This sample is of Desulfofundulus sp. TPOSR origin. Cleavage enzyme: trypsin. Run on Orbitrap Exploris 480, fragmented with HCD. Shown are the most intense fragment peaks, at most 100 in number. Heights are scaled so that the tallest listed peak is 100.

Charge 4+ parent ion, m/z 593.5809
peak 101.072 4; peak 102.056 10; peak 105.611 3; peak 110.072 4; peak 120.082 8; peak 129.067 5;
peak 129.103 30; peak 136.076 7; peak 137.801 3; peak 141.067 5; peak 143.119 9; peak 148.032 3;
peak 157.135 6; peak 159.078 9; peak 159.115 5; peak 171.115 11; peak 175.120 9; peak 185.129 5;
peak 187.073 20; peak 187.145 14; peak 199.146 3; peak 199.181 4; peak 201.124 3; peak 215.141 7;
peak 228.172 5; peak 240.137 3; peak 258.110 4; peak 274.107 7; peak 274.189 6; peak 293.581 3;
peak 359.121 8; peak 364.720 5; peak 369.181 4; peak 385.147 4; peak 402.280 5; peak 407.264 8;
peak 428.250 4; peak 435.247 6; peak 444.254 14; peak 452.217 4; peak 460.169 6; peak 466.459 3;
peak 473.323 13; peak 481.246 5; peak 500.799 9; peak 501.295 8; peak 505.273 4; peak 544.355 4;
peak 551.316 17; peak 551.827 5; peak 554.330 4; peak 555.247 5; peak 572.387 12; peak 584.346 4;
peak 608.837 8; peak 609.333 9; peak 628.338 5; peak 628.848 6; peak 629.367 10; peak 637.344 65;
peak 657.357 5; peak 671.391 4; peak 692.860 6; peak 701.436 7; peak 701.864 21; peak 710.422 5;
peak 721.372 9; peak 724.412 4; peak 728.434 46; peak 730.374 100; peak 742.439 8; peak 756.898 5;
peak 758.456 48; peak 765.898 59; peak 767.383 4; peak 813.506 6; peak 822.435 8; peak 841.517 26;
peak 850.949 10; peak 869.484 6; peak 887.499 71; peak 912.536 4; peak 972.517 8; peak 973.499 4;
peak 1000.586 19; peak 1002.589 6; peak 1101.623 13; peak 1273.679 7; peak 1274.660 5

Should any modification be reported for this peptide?
No reportable modification.

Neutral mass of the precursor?
The neutral mass is 2370.294 Da, from (m/z − 1.00728) × 4.

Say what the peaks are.
101.072: int AG-CO; 102.056: immonium E; 129.067: int AG; 141.067: int SA-H2O; 143.119: int GL-CO; 157.135: int LA-CO; 159.078: int SA; 171.115: int GL; 175.120: y1; 185.129: int LA; 187.073: int GE; 187.145: int TI-CO; 215.141: int TI; 228.172: b2; 258.110: int AGE; 274.107: int GDT; 274.189: y2; 359.121: int GEGD; 364.720: b8(2+); 402.280: y3; 435.247: y8-H2O(2+); 444.254: y8(2+); 500.799: y9(2+); 551.316: y10(2+); 554.330: b6-H2O; 608.837: y11(2+); 609.333: y11(2+)+i; 628.338: y12-H2O(2+); 637.344: y12(2+); 692.860: y13-H2O(2+); 701.864: y13(2+); 710.422: b8-H2O; 721.372: y14-H2O(2+); 728.434: b8; 730.374: y14(2+); 756.898: y15-H2O(2+); 765.898: y15(2+); 822.435: y16(2+); 841.517: b9; 850.949: y17(2+); 869.484: y8-H2O; 887.499: y8; 1000.586: y9; 1101.623: y10; 1273.679: y12

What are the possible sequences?
VKVSASVGLAGEGDTIAGEVEKVR - confident, 99%

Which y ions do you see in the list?
y1, y2, y3, y8, y9, y10, y11, y12, y13, y14, y15, y16 and y17.